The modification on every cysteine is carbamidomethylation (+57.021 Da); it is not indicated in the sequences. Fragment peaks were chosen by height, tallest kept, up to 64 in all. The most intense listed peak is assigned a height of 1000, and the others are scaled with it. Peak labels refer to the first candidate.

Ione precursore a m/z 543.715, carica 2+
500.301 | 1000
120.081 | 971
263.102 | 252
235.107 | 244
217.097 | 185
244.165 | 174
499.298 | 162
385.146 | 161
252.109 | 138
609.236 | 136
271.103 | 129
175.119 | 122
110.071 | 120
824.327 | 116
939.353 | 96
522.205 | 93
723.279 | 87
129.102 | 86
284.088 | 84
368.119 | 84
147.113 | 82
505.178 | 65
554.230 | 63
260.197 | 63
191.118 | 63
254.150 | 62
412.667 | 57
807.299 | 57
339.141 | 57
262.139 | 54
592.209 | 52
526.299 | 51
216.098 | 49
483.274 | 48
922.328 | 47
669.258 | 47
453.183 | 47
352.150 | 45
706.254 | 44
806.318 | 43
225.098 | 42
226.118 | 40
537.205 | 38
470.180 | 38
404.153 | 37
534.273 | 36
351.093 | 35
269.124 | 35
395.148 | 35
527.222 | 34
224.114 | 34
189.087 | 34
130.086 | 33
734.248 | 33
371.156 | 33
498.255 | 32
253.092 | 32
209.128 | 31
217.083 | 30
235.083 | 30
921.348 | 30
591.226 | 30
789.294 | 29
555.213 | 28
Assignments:
110.071  imm. H
120.081  imm. F
189.087  int DT-CO
216.098  int TN
217.083  int DT
224.114  int HN-CO
225.098  int SH
235.107  a(2)
252.109  int HN
253.092  y(2)-H2O
263.102  b(2)
271.103  y(2)
339.141  int NSH
368.119  y(3)-NH3
385.146  y(3)
404.153  y(7)-NH3++
412.667  y(7)++
453.183  int NSHN
470.180  y(8)++
505.178  y(4)-NH3
522.205  y(4)
591.226  y(5)-H2O
592.209  y(5)-NH3
609.236  y(5)
706.254  y(6)-NH3
723.279  y(6)
806.318  y(7)-H2O
807.299  y(7)-NH3
824.327  y(7)
921.348  y(8)-H2O
922.328  y(8)-NH3
939.353  y(8)
Peptide call: FDTNSHNHD - 0.99
PTMs: none
Formula: C44H59N15O18
Intensity explained: 54%
Backbone bonds with an ion: 7 of 8
Neutral mass: 1085.415 Da

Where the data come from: The biological source of the sample is Homo sapiens. Sample details: clinical group: histologically normal; time: fetal; material: placenta; extract: basic reversed-phase peptide fractionation; method: basic reversed-phase fractionation, LTQ Orbitrap Elite; fraction: 16. MS2 fragmentation method: HCD.